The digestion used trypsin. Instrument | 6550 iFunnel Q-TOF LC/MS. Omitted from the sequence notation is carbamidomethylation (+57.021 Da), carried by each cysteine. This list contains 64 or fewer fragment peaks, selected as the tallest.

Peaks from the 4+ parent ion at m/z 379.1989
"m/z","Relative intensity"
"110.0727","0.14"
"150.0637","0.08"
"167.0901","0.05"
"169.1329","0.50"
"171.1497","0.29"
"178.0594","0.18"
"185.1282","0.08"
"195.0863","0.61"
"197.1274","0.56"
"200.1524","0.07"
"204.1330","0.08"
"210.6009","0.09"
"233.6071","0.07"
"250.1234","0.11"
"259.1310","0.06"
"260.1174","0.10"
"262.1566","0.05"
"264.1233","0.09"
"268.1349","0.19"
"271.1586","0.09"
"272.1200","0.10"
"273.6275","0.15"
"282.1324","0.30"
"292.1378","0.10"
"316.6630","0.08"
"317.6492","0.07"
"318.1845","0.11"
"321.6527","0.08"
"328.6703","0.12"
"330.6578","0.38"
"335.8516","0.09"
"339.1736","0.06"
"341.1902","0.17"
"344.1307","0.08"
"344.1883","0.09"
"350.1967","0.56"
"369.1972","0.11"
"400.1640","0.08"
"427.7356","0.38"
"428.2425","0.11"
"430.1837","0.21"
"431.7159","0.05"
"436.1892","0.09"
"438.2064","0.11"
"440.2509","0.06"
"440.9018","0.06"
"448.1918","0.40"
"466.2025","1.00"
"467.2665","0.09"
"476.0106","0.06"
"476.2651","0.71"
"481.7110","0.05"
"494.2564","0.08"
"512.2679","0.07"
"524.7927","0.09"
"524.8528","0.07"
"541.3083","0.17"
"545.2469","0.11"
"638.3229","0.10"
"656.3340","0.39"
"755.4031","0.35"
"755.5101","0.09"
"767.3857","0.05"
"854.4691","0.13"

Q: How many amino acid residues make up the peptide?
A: 15 amino acid residues.

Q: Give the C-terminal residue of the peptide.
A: K = lysine.

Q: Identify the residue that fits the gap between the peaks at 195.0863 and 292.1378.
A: The gap amounts to 97.0515; the matching residue is proline (P) at residue mass 97.0528.

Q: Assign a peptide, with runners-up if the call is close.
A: {"GHPSSPPVVDTVHGK": 0.99}

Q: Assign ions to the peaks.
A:
466.20 → b5
476.27 → y9²⁺
195.09 → b2
197.13 → internal PV
350.20 → y10³⁺
169.13 → internal PV-CO
448.19 → b5-H2O
656.33 → y6
330.66 → b7²⁺
427.74 → y8²⁺
755.40 → y7
282.13 → b6²⁺
341.19 → y3
541.31 → y5
110.07 → Imm-H
854.47 → y8
328.67 → y6²⁺
545.25 → b6-H2O
438.21 → a5
369.20 → y7-H2O²⁺
292.14 → b3
638.32 → y6-H2O
271.16 → y5²⁺
524.79 → y10²⁺
467.27 → y9-H2O²⁺
204.13 → y2
321.65 → b7-H2O²⁺
512.27 → internal PVVDT
233.61 → b5²⁺
262.16 → y5-H2O²⁺
167.09 → a2

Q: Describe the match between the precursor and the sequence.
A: With a calculated m/z of 379.1994, the error comes to -1.3 ppm.

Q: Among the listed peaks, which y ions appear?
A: y2, y3, y5, y6, y7, y8, y9 and y10.

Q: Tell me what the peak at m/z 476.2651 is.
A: The peak at m/z 476.2651 is the ion y9²⁺, which here means the last 9 residues (PVVDTVHGK), charge 2+.

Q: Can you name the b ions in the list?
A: b2, b3, b5, b6 and b7.